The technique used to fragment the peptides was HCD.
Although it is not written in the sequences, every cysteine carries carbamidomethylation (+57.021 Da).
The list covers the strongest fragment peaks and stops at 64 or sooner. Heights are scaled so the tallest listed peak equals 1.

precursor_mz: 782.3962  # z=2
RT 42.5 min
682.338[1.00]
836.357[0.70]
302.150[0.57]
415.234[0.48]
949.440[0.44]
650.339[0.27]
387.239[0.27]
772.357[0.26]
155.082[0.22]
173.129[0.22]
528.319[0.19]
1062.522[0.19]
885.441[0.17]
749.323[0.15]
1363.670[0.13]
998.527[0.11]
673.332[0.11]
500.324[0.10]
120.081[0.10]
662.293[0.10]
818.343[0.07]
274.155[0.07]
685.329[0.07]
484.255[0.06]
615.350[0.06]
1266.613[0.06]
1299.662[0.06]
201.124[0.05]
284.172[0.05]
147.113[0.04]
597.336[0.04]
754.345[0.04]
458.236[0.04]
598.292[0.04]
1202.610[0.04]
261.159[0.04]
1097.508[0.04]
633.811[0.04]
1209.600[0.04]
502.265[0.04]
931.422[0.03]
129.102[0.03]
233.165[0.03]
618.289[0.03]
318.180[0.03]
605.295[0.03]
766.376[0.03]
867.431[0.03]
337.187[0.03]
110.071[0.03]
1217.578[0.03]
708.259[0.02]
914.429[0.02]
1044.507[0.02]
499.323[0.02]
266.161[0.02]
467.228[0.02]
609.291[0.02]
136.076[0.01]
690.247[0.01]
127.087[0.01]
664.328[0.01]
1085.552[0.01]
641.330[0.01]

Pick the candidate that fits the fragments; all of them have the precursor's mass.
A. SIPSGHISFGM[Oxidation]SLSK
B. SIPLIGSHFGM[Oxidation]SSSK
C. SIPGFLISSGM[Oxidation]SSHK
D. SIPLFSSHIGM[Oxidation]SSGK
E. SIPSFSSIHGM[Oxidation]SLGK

Choice C (SIPGFLISSGM[Oxidation]SSHK). How many b and y ions does each candidate match? 8 for A, 6 for B, 17 for C, 6 for D and 6 for E.

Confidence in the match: high
Peaks accounted for: imm(H) at 110.07, imm(F) at 120.08, int. PG-CO at 127.09, y1-H2O+ at 129.10, y1+ at 147.11, int. PG at 155.08, a2+ at 173.13, b2+ at 201.12, int. FL-CO at 233.17, int. FL at 261.16, y2-H2O+ at 266.16, y2+ at 284.17, int. PGF at 302.15, int. GFL at 318.18, b4-H2O+ at 337.19, int. IPGF at 415.23, y4+ at 458.24, b5-H2O+ at 484.26, b5+ at 502.27, int. PGFLI at 528.32, b6-H2O+ at 597.34, y6-CH4SO+ at 598.29, y11++ at 605.30, b6+ at 615.35, y12++ at 633.81, y13-CH4SO++ at 650.34, y6+ at 662.29, y13-H2O++ at 673.33, y13++ at 682.34, y7-CH4SO+ at 685.33, y7+ at 749.32, y8-CH4SO+ at 772.36, y8-H2O+ at 818.34, y8+ at 836.36, y9-CH4SO+ at 885.44, y9-H2O+ at 931.42, y9+ at 949.44, y10-CH4SO+ at 998.53, y10-H2O+ at 1044.51, y10+ at 1062.52, y12-CH4SO+ at 1202.61, y11+ at 1209.60, y12+ at 1266.61, y13-CH4SO+ at 1299.66, y13+ at 1363.67